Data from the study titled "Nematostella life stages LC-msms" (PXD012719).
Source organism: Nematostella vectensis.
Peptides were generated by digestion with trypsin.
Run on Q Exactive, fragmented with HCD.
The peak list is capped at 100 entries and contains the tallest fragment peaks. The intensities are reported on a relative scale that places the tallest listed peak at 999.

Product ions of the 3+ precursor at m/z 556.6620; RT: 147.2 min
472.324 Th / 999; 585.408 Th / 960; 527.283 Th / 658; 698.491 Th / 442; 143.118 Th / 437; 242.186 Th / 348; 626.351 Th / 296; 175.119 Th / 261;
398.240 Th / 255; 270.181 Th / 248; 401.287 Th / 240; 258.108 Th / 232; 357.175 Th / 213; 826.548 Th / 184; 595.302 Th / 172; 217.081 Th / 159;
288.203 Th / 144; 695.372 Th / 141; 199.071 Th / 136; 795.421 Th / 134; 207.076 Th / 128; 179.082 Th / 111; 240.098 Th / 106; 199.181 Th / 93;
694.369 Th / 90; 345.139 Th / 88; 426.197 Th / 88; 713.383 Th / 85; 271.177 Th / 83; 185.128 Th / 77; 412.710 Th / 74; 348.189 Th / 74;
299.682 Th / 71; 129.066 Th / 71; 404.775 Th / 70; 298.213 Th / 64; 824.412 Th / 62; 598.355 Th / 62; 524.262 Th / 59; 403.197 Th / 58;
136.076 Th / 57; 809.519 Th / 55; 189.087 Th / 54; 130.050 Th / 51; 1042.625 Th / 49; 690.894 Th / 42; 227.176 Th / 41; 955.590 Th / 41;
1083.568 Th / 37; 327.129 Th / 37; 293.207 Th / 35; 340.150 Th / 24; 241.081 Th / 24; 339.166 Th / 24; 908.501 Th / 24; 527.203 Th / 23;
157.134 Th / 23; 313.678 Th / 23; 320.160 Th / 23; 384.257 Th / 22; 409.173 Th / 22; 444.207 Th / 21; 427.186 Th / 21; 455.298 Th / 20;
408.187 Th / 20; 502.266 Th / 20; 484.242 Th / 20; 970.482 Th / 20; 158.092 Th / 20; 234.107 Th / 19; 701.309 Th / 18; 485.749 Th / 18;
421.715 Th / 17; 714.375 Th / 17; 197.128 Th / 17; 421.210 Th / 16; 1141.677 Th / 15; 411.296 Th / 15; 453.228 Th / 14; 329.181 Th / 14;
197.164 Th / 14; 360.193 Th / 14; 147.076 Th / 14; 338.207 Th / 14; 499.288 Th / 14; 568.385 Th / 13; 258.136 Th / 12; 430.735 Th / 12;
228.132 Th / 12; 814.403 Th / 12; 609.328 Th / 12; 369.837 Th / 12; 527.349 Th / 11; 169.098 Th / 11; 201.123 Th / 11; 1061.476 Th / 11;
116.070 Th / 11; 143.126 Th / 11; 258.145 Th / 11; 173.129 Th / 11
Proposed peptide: [Carbamidomethyl]-IVQEVSEQLIALLR 0.75
Precursor neutral mass: 1666.964 Da
Annotated peaks:
- 143.118: a1+
- 157.134: int. IA-CO
- 158.092: y1-NH3+
- 175.119: y1+
- 185.128: int. IA
- 189.087: int. SE-CO
- 199.071: int. SE-H2O
- 199.181: int. LI-CO
- 217.081: int. SE
- 227.176: int. LI
- 228.132: int. VQ
- 240.098: int. QE-H2O
- 242.186: a2+
- 258.108: int. QE
- 270.181: b2+
- 271.177: y2-NH3+
- 288.203: y2+
- 293.207: y5++
- 298.213: int. LIA
- 327.129: int. SEQ-H2O
- 339.166: int. VQE-H2O
- 345.139: int. SEQ
- 357.175: int. VQE
- 384.257: y3-NH3+
- 398.240: b3+
- 401.287: y3+
- 411.296: int. LIAL
- 444.207: int. QEVS
- 455.298: y4-NH3+
- 472.324: y4+
- 499.288: a4+
- 527.283: b4+
- 568.385: y5-NH3+
- 585.408: y5+
- 598.355: a5+
- 609.328: b5-NH3+
- 626.351: b5+
- 690.894: y12-H2O++
- 695.372: b6-H2O+
- 698.491: y6+
- 713.383: b6+
- 809.519: y7-NH3+
- 824.412: b7-H2O+
- 826.548: y7+
- 955.590: y8+
- 970.482: b8+
- 1042.625: y9+
- 1083.568: b9+